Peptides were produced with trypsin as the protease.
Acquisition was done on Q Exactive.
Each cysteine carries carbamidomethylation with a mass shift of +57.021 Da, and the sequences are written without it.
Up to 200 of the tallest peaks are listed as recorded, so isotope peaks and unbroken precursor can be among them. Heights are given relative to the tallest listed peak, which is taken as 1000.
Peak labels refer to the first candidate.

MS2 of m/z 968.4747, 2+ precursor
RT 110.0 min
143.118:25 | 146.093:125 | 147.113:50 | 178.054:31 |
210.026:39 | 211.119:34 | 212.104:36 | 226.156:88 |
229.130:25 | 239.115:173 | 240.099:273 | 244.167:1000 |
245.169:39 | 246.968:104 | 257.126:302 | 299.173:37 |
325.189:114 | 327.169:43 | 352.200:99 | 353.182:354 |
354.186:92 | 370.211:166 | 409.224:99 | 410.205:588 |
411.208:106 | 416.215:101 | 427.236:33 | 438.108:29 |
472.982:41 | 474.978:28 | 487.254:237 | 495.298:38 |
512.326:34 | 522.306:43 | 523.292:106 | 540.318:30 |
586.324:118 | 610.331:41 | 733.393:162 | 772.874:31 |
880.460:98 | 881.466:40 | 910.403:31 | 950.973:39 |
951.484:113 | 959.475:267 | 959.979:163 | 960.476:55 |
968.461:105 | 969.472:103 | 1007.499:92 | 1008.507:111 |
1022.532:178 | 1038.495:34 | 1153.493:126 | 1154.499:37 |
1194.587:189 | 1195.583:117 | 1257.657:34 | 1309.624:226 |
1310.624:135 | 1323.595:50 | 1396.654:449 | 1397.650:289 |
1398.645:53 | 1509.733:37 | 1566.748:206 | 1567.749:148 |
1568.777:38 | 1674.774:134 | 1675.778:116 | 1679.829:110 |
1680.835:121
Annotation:
* 147.113 = y1 +K
* 244.167 = y2 +P
* 416.215 = y4 +GD
* 487.254 = y5 +A
* 586.324 = y6 +V
* 733.393 = y7 +F
* 880.460 = y8 +F
* 951.484 = y9 +A
* 1022.532 = y10 +A
* 1194.587 = y12 +GD
* 1309.624 = y13 +D
* 1396.654 = y14 +S
* 1509.733 = y15 +L
* 1566.748 = y16 +G
* 1679.829 = y17 +L
* 257.126 = b2 +QQ
* 370.211 = b3 +L
* 427.236 = b4 +G
* 540.318 = b5 +L
* 226.156 = y2-H2O
* 239.115 = b2-H2O
* 240.099 = b2-NH3
* 352.200 = b3-H2O
* 353.182 = b3-NH3
* 409.224 = b4-H2O
* 410.205 = b4-NH3
* 522.306 = b5-H2O
* 523.292 = b5-NH3
* 610.331 = b6-NH3
* 1038.495 = b11-H2O
* 1674.774 = b17-H2O
* 229.130 = a2
* 512.326 = a5
* 959.475 = precursor-H2O++
* 299.173 = QLG internal
* 245.169 = y2 13C
* 354.186 = b3-NH3 13C
* 411.208 = b4-NH3 13C
* 881.466 = y8 13C
* 959.979 = precursor-H2O++ 13C
* 960.476 = precursor-H2O++ 13C2
* 1195.583 = y12 13C
* 1310.624 = y13 13C
* 1397.650 = y14 13C
* 1398.645 = y14 13C2
* 1567.749 = y16 13C
* 1675.778 = b17-H2O 13C
* 1680.835 = y17 13C
Sequence: QQLGLSDGDAAFFVAGDPK, probability 99%
Mods: none
Molecular formula: C86H130N22O29
Calculated monoisotopic mass: 1934.9374 Da
Share of listed intensity explained: 84%
Cleavages seen: 15 of 18
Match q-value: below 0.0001